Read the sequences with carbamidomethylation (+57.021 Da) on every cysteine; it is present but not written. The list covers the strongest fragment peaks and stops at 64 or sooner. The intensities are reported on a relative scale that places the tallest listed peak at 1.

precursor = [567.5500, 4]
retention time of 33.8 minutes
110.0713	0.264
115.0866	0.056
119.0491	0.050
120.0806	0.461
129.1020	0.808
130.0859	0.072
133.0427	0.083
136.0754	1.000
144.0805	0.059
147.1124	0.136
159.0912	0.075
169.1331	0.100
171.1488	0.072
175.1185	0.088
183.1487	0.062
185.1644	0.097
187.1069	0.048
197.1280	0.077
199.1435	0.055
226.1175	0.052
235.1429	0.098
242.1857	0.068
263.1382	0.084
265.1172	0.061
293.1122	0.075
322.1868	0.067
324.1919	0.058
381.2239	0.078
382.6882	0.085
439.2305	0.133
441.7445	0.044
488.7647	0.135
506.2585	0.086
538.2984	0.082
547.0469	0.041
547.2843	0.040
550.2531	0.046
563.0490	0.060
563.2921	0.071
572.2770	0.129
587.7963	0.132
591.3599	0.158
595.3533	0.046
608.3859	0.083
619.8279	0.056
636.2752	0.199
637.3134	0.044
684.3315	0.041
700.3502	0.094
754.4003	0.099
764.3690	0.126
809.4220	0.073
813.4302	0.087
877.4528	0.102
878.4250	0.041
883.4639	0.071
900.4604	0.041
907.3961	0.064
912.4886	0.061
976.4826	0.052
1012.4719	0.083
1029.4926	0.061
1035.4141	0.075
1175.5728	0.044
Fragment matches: 175.1185 is y1, 636.2752 is y5, 764.3690 is y6, 382.6882 is y6^2, 877.4528 is y7, 439.2305 is y7^2, 488.7647 is y8^2, 538.2984 is y9^2, 619.8279 is y10^2, 608.3859 is b5, 572.2770 is y5-CH4SO, 878.4250 is y14-NH3^2, 381.2239 is b3-NH3, 591.3599 is b5-NH3, 883.4639 is b7-NH3, 441.7445 is b7-H2O^2, 1175.5728 is b9-NH3, 587.7963 is b9-H2O^2, 563.0490 is precursor-H2O^4, 563.2921 is precursor-NH3^4, 171.1488 is internal VV-CO, 199.1435 is internal VV, 235.1429 is internal YV-CO, 242.1857 is internal LK, 263.1382 is internal YV, 265.1172 is internal YE-CO, 293.1122 is internal YE, 136.0754 is Y immonium
Best candidate: QLRPLYEEYVVLKNEM[Oxidation]AR - 90%
Formula: C101H163N27O30S
Calculated mass: 2266.1780 Da
Precursor error: -3.1 ppm
Share of listed intensity explained: 48%
Cleavages seen: 8 of 17
Organism: Homo sapiens
Neutral mass: 2266.171 Da

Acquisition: The sample was sourced from Homo sapiens. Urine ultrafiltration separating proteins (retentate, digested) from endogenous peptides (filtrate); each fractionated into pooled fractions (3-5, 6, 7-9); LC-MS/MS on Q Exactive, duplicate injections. Experimental condition: material: urine; clinical group: healthy; extract: protein fraction (ultrafiltration retentate, digested); fraction: fraction 7-9; method: LC-MS/MS, Q Exactive. Spectra were acquired by HCD fragmentation.